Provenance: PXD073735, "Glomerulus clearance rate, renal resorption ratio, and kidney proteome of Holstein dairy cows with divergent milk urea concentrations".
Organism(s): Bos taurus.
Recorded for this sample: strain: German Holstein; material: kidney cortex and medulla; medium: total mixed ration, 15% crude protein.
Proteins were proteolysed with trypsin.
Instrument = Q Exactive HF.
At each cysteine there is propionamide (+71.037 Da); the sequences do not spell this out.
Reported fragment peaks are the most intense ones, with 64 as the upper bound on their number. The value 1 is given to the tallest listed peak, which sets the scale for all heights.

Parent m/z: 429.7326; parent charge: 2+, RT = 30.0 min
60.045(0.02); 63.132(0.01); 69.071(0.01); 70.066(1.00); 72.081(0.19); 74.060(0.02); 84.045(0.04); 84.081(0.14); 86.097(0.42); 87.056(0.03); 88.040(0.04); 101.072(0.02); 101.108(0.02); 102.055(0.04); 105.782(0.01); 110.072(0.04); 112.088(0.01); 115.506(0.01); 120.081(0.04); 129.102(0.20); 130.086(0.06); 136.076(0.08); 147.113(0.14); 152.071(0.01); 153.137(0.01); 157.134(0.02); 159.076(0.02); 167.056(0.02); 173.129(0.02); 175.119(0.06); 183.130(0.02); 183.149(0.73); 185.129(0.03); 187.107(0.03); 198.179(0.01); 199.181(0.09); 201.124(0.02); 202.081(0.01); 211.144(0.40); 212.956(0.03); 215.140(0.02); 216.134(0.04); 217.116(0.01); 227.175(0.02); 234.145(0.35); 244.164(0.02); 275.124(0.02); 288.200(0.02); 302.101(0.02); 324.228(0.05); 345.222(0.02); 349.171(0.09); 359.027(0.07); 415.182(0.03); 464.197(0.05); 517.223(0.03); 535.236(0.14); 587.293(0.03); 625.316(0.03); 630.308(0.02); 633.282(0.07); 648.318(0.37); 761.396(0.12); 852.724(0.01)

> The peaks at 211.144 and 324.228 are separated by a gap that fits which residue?
Subtraction gives 113.084, which matches the residue mass of leucine or isoleucine (L/I) (113.084).

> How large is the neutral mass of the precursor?
Evaluating 2 × (m/z − 1.00728) gives 857.451 Da.

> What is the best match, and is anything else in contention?
1. PLLADDSK (0.99)

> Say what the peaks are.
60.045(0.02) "immonium S"; 63.132(0.01) "?"; 69.071(0.01) "?"; 70.066(1.00) "immonium P"; 72.081(0.19) "?"; 74.060(0.02) "?"; 84.045(0.04) "?"; 84.081(0.14) "immonium K-NH3"; 86.097(0.42) "immonium L/I"; 87.056(0.03) "?"; 88.040(0.04) "immonium D"; 101.072(0.02) "?"; 101.108(0.02) "immonium K"; 102.055(0.04) "?"; 105.782(0.01) "?"; 110.072(0.04) "?"; 112.088(0.01) "?"; 115.506(0.01) "?"; 120.081(0.04) "?"; 129.102(0.20) "y1-H2O"; 130.086(0.06) "y1-NH3"; 136.076(0.08) "?"; 147.113(0.14) "y1"; 152.071(0.01) "?"; 153.137(0.01) "?"; 157.134(0.02) "int LA-CO"; 159.076(0.02) "?"; 167.056(0.02) "?"; 173.129(0.02) "?"; 175.119(0.06) "?"; 183.130(0.02) "?"; 183.149(0.73) "a2"; 185.129(0.03) "int LA"; 187.107(0.03) "?"; 198.179(0.01) "?"; 199.181(0.09) "int LL-CO"; 201.124(0.02) "?"; 202.081(0.01) "?"; 211.144(0.40) "b2"; 212.956(0.03) "?"; 215.140(0.02) "?"; 216.134(0.04) "y2-H2O"; 217.116(0.01) "y2-NH3"; 227.175(0.02) "int LL"; 234.145(0.35) "y2"; 244.164(0.02) "?"; 275.124(0.02) "?"; 288.200(0.02) "?"; 302.101(0.02) "?"; 324.228(0.05) "b3"; 345.222(0.02) "?"; 349.171(0.09) "y3"; 359.027(0.07) "?"; 415.182(0.03) "int LADD"; 464.197(0.05) "y4"; 517.223(0.03) "y5-H2O"; 535.236(0.14) "y5"; 587.293(0.03) "?"; 625.316(0.03) "b6"; 630.308(0.02) "y6-H2O"; 633.282(0.07) "?"; 648.318(0.37) "y6"; 761.396(0.12) "y7"; 852.724(0.01) "?"

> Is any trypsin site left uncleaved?
None.